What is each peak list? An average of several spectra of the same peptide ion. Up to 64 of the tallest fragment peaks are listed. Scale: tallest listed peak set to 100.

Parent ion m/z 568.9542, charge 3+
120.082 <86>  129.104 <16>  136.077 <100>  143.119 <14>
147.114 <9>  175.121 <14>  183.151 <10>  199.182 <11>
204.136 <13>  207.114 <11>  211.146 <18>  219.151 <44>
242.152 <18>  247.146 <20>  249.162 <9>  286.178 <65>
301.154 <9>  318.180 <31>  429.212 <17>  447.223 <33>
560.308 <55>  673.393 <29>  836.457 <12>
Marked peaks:
m/z 136.077: imm Y
m/z 120.082: imm F
m/z 560.308: y5+
m/z 219.151: a2+
m/z 447.223: y4+
m/z 318.180: y3+
m/z 673.393: y6+
m/z 247.146: b2+
m/z 429.212: y4-H2O+
m/z 129.104: y1-H2O+
m/z 204.136: y2+
m/z 836.457: y7+
m/z 301.154: y3-NH3+
m/z 147.114: y1+
Assignment: FVFSTSEAYLIENGK [almost certain, 99%]
Modifications: none
Backbone bonds with an ion: 8 of 14
From protein: Metalloprotease TldD (tldD, P0AGG8)
Species: Escherichia coli

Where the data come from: This sample is of Escherichia coli origin. The method of fragmentation was HCD.